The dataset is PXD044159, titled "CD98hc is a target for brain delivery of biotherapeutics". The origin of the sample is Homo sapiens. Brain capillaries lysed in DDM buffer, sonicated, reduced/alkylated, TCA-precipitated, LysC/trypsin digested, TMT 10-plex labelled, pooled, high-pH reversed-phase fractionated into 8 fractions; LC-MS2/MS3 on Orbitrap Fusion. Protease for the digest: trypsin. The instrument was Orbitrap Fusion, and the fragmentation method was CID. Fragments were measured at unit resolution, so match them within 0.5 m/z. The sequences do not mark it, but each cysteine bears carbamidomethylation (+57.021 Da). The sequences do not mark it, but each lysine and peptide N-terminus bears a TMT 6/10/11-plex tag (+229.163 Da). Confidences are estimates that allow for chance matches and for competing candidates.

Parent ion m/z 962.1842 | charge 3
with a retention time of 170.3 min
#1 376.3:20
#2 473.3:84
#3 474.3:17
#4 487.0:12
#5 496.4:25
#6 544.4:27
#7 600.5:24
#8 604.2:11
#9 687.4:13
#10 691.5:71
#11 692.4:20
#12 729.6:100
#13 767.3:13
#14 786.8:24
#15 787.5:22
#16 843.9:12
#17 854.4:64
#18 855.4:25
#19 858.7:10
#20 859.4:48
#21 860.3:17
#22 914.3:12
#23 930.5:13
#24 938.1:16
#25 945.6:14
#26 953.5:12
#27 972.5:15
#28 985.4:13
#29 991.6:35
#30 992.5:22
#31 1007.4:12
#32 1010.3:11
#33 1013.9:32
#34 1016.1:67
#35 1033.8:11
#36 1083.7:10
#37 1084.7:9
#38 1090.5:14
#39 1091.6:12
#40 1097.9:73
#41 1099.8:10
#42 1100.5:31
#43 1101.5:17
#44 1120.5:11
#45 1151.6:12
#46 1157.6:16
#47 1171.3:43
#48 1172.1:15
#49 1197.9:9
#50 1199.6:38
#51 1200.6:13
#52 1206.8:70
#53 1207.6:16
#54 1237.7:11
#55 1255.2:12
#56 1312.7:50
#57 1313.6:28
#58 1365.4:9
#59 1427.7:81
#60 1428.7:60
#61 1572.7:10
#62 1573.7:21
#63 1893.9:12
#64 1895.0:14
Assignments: [(376.3, "y1 +K"), (473.3, "y2 +P"), (544.4, "y3 +A"), (691.5, "y4 +F"), (854.4, "y5 +Y"), (991.6, "y6 +H"), (496.4, "y6 2+"), (1090.5, "y7 +V"), (1237.7, "y8 +F"), (729.6, "y10 2+ +GY"), (1572.7, "y11 +N[+0.9840]"), (786.8, "y11 2+"), (843.9, "y12 2+ +L"), (1013.9, "y15 2+ +IQV"), (1099.8, "y17 2+ +GD"), (687.4, "b4"), (859.4, "b6 +GD"), (972.5, "b7 +I"), (1100.5, "b8 +Q"), (600.5, "b9 2+ +V"), (1312.7, "b10 +L"), (1427.7, "b11 +N[+0.9840]"), (1893.9, "b15"), (1016.1, "b16 2+ +H"), (1097.9, "b17 2+ +Y"), (1171.3, "b18 2+ +F"), (1206.8, "b19 2+ +A"), (1007.4, "b16-NH3 2+ or b16-H2O 2+"), (1199.6, "b9 or y19 2+"), (474.3, "y2 iso1"), (692.4, "y4 iso1"), (855.4, "y5 iso1"), (860.3, "b6 iso1"), (992.5, "y6 iso1"), (1091.6, "y7 iso1"), (1101.5, "b8 iso1"), (1313.6, "b10 iso1"), (1428.7, "b11 iso1"), (1895.0, "b15 iso1")]
Candidate sequences: {"EQSIGDIQVLN[+0.9840]GYFVHYFAPK": "probable, 95%"}
PTMs: deamidation on N11; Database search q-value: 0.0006; Protein match: Inter-alpha-trypsin inhibitor heavy chain H5 (ITIH5, Q86UX2); Order taken from the database: E1-I4, G5-D6, G12-Y13